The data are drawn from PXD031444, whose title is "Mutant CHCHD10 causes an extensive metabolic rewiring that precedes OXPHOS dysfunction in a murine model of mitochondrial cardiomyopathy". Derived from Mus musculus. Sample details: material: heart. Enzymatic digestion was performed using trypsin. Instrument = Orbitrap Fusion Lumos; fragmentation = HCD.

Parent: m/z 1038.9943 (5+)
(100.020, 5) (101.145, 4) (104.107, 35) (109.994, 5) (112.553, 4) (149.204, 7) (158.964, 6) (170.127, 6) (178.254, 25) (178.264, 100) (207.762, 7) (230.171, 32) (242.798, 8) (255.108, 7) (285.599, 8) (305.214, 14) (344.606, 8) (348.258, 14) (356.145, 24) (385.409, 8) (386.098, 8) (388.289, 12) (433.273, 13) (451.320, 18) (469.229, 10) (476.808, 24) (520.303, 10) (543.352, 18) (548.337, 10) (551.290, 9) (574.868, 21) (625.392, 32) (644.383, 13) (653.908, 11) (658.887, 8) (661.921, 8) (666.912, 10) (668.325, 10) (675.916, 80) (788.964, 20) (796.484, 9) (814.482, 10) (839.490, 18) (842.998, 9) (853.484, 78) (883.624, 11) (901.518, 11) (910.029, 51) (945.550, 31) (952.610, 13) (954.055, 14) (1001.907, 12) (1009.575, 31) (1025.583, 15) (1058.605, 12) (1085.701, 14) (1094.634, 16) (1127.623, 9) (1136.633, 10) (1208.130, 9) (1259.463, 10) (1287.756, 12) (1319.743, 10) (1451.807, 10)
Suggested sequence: [+304.2071]-QSK[+304.2071]PVTTPEEIAQVATISANGDK[+304.2071]DIGNIISDAMK[+304.2071]K[+304.2071] - 0.99
PTMs: a TMTpro tag on the N-terminus, a TMTpro tag on K3, a TMTpro tag on K23, a TMTpro tag on K34 and a TMTpro tag on K35 | Formula: C196[13C]35H390N48[15N]10O71S | Mass error: +1.2 ppm | Share of listed intensity explained: 60% | Bonds covered: 20 of 34 | Protein match: 60 kDa heat shock protein, mitochondrial (Hspd1, P63038) | Protein positions: 158-192 | Precursor neutral mass: 5189.935 Da | Residues the ladder does not order: P4-V5, P8-E9, T16-S18, A19-I25, N27-I29, S30-D31, A32-M33
Peak labels: cleaved tag = 305.214; int PEE = 356.145; b1 = 433.273; y1 = 451.320; int PEEI = 469.229; b3²⁺ = 476.808; b2 = 520.303; y4²⁺ = 543.352; int DK[+304.2071] = 548.337; b5²⁺ = 574.868; b6²⁺ = 625.392; y6²⁺ = 644.383; b7-H2O²⁺ = 666.912; int PEEIAQ = 668.325; b7²⁺ = 675.916; b9²⁺ = 788.964; y9²⁺ = 814.482; y10²⁺ = 842.998; b10²⁺ = 853.484; y2 = 883.624; y17³⁺ = 901.518; b11²⁺ = 910.029; b12²⁺ = 945.550; b3 = 952.610; y20³⁺ = 1001.907; b13²⁺ = 1009.575; y21³⁺ = 1025.583; y22³⁺ = 1058.605; y4 = 1085.701; b15²⁺ = 1094.634; b16-NH3²⁺ = 1136.633; y6 = 1287.756